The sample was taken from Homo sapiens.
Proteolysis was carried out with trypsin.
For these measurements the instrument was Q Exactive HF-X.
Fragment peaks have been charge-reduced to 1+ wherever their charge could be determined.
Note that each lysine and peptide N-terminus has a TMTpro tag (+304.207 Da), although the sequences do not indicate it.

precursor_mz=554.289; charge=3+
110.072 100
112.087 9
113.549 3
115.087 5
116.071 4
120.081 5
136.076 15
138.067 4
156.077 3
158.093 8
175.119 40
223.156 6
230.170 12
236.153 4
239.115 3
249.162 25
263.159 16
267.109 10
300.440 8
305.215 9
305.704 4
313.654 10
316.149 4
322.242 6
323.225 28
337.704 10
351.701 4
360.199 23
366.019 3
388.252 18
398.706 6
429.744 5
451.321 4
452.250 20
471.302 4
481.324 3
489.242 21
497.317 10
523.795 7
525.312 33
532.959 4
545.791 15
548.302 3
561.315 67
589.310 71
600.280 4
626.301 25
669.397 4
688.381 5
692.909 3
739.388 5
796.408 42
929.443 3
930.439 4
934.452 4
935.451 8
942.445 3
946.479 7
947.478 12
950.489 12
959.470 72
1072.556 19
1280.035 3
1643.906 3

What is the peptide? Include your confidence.
- M(+15.99)HLYGLHEGQR	high, 99%

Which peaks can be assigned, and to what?
110.07 = imm(H), 112.09 = imm(R-NH3), 136.08 = imm(Y), 158.09 = y1-NH3, 175.12 = y1, 239.12 = int HE-CO, 267.11 = int HE, 305.22 = cleaved tag, 313.65 = y5²⁺, 351.70 = b3²⁺, 360.20 = y3, 398.71 = y7²⁺, 452.25 = b1, 489.24 = y4, 525.31 = b2-CH4SO, 532.96 = prec-CH4SO³⁺, 561.32 = a2, 589.31 = b2, 626.30 = y5, 739.39 = y6, 796.41 = y7, 942.45 = y8-NH3, 959.47 = y8, 1072.56 = y9

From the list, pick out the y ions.
y1, y3, y4, y5, y6, y7, y8 and y9.